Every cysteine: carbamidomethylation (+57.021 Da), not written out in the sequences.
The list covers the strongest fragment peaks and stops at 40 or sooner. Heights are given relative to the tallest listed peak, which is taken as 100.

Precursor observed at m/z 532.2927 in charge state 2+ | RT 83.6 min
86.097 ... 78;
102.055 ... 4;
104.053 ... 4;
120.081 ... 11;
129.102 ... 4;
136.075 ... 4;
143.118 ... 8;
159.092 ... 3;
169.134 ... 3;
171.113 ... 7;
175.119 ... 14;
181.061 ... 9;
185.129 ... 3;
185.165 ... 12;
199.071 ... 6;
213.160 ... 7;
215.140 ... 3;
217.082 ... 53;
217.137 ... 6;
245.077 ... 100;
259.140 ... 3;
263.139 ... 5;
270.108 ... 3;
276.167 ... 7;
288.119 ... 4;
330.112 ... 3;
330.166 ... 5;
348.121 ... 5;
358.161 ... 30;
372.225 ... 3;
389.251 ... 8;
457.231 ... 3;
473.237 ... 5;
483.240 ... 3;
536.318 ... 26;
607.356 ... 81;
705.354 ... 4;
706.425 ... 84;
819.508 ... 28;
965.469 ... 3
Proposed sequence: DEIVAFLTR
Estimated probability: 99%
Modifications: none
Monoisotopic mass: 1062.5710 Da
Explained intensity: 88%
Measured neutral mass: 1062.571 Da
Order taken from the database: D1-E2
Peak annotations:
b2	245.08
y6	706.43
y5	607.36
imm. L/I	86.10
a2	217.08
b3	358.16
y7	819.51
y4	536.32
y1	175.12
internal IV-CO	185.17
imm. F	120.08
y3	389.25
internal VA-CO	143.12
internal IV	213.16
y2	276.17
internal VA	171.11
a3	330.17
imm. E	102.06
y2-NH3	259.14
b4	457.23
internal LT	215.14
y3-NH3	372.23

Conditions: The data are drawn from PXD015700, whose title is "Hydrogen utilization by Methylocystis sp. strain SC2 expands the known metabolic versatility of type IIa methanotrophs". In terms of species, the sample is from Methylocystis hydrogenophila. Conditions of this sample: strain: SC2; material: cells. The protease used was trypsin. The instrument was Q Exactive.